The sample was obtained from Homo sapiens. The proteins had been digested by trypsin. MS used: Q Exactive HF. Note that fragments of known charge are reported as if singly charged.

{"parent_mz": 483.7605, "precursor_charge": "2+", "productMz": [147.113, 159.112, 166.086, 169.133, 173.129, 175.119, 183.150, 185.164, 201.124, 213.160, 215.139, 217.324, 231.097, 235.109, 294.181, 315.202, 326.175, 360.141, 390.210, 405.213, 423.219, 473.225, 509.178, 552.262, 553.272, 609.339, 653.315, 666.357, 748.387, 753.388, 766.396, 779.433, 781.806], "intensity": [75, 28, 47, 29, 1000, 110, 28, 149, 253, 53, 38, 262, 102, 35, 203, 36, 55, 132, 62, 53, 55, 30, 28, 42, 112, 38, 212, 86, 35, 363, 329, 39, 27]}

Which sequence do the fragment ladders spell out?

The 2+ precursor at m/z 483.7605 corresponds to a neutral mass of 965.506 Da.

Start at 19.018 (water plus a proton) and follow the y series from the C-terminus:
y1 147.113: +128.095 = K
y2 294.181: +147.068 = F
y3 423.219: +129.038 = E
y4 552.262: +129.043 = E
y5 653.315: +101.053 = T
y6 766.396: +113.081 = L/I
End of the y ladder to MH+: 200.12 = a gap consistent with L/I + S, or T + V

Reading, N- to C-terminus: (200.12 Da)LTEEFK (unresolved stretches are given as masses). Any L could be I.

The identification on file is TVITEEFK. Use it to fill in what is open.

Gap 200.12 -> TV (200.116)
Peptide mass: 965.507 Da (calculated).

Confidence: 99%
Fragment assignments:
- 147.11: y1
- 294.18: y2
- 423.22: y3
- 552.26: y4
- 653.32: y5
- 766.40: y6
- 201.12: b2
- 405.21: y3-H2O
- 748.39: y6-H2O
- 173.13: a2
- 185.16: int. VI-CO
- 213.16: int. VI
- 215.14: int. IT
- 231.10: int. TE
- 360.14: int. TEE
- 473.23: int. ITEE